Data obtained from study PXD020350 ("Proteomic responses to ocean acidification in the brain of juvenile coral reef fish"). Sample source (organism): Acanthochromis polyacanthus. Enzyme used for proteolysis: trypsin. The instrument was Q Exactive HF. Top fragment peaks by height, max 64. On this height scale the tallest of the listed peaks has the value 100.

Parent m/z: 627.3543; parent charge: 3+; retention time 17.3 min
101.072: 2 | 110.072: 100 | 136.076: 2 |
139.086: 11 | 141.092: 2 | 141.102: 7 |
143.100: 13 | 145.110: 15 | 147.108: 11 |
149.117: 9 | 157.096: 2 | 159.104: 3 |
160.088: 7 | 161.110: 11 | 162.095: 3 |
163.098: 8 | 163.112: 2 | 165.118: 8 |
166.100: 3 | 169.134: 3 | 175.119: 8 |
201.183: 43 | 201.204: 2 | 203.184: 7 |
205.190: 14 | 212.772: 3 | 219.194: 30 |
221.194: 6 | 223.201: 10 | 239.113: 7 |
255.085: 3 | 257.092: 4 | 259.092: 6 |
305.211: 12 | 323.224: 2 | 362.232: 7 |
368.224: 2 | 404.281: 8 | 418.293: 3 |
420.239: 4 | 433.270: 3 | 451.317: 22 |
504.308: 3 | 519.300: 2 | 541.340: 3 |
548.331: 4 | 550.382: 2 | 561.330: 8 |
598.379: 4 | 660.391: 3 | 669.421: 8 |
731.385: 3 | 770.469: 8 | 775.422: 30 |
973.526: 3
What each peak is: 110.072 is Imm-H | 775.422 is b6 | 451.317 is y1 | 305.211 is whole tag | 561.330 is b4 | 669.421 is y3 | 770.469 is y4 | 362.232 is b1 | 598.379 is y2 | 433.270 is b2 | 660.391 is b5 | 973.526 is b8 | 504.308 is b3
ID: (+304.21)-GAAGVDPTHTAFK(+304.21)
How sure: very high
Modifications: an iTRAQ 8-plex tag on the N-terminus and an iTRAQ 8-plex tag on K13; Calculated mass: 1879.0413 Da; Precursor error: -0.1 ppm; Explained intensity: 41%; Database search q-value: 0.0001; Observed mass: 1879.041 Da